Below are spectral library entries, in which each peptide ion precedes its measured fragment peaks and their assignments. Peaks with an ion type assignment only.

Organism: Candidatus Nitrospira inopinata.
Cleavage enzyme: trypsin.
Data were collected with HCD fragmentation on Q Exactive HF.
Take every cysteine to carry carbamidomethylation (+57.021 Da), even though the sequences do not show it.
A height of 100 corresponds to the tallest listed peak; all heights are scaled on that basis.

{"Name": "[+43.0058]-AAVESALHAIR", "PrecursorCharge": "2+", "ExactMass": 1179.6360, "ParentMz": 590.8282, "ions": {"186.088": [100, "b2"], "896.496": [88, "y8"], "767.454": [65, "y7"], "86.097": [45, "immonium L/I"], "115.051": [43, "b1"], "285.156": [37, "b3"], "496.300": [30, "y4"], "175.119": [27, "y1"], "680.421": [24, "y6"], "609.384": [22, "y5"], "257.161": [22, "a3"], "995.565": [19, "y9"], "359.241": [18, "y3"], "498.286": [14, "y9^2"], "229.119": [13, "int(VE)"], "439.747": [12, "y8-H2O^2"], "384.230": [12, "y7^2"], "110.072": [12, "immonium H"], "143.118": [11, "int(AV-CO)"], "878.487": [10, "y8-H2O"], "448.752": [10, "y8^2"], "201.124": [9, "int(VE-CO)"], "414.199": [8, "b4"], "533.806": [8, "y10^2"], "158.093": [8, "a2"], "171.113": [8, "int(AV)"], "288.204": [7, "y2"], "300.156": [7, "int(AVE)"], "554.259": [6, "b6-H2O"], "87.056": [6, "a1"], "1066.605": [6, "y10"], "582.313": [5, "prec-NH3^2"], "483.220": [5, "b5-H2O"], "393.224": [4, "int(ALHA)"], "102.056": [4, "immonium E"], "489.281": [3, "y9-H2O^2"]}}
Match probability: 90%